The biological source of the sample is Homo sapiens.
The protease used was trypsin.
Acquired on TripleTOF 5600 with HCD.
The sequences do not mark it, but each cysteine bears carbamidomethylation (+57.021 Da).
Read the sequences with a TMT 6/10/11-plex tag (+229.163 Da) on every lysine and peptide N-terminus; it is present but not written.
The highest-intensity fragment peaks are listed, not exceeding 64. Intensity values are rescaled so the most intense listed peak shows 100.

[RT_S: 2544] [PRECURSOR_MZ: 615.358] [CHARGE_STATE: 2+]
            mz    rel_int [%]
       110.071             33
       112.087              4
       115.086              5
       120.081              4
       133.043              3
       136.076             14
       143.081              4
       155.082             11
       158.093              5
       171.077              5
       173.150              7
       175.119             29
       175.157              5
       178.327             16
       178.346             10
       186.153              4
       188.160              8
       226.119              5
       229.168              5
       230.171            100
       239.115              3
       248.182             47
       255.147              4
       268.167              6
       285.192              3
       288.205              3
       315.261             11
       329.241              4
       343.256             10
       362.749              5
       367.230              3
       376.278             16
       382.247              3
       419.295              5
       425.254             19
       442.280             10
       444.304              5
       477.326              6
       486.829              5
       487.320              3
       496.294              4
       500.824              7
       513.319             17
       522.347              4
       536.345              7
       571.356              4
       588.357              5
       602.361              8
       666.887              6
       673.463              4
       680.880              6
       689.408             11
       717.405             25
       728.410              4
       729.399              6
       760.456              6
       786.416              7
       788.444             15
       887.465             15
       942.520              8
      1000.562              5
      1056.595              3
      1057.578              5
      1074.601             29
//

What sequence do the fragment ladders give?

The neutral mass of the precursor (m/z 615.358, 2+) is 1228.701 Da.

y series, read from the C-terminus, starting from water plus a proton (19.018):
y1 175.119: +156.101 = R
y2 288.205: +113.086 = L/I
y4 442.280: +154.075 = tentatively G + P, order unknown
y5 513.319: +71.039 = A
y? 786.416: +273.097 = tentatively C(+57.02) + L/I, or S + W, order unknown
y? 887.465: +101.049 = T
From the last y ion up to MH+: 342.24 = L/I with the terminal +229.16

Stepping through the b ions from the N-terminus, beginning from a proton (1.007):
b1 343.256: +342.249 = L/I with the terminal +229.16
b2 444.304: +101.048 = T
b4 588.357: +144.053 = tentatively G + S, order unknown
b5 717.405: +129.048 = E
b6 788.444: +71.039 = A
b8 942.520: +154.076 = tentatively G + P, order unknown
From the last b ion to the whole peptide (MH+ - H2O): 269.18 = tentatively L/I + R, order unknown

These steps get as far as LT[gap 144.053]EA[gap 154.076]LR, leaving the gaps open. Each L may be isoleucine.

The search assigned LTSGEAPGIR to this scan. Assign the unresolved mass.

- SG: calculated 144.053, observed 144.053
- PG: calculated 154.074, observed 154.076
Calculated mass 1228.698 Da; observed 1228.701 Da.

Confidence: almost certain
Peaks accounted for: 175.12 = y1, 288.21 = y2, 442.28 = y4, 513.32 = y5, 786.42 = y8, 887.47 = y9, 343.26 = b1, 444.30 = b2, 588.36 = b4, 717.41 = b5, 788.44 = b6, 942.52 = b8, 158.09 = y1-NH3, 425.25 = y4-NH3, 496.29 = y5-NH3, 315.26 = a1, 689.41 = a5, 226.12 = internal-APG, 268.17 = internal-PGI, 112.09 = imm R-NH3, 230.17 = cleaved tag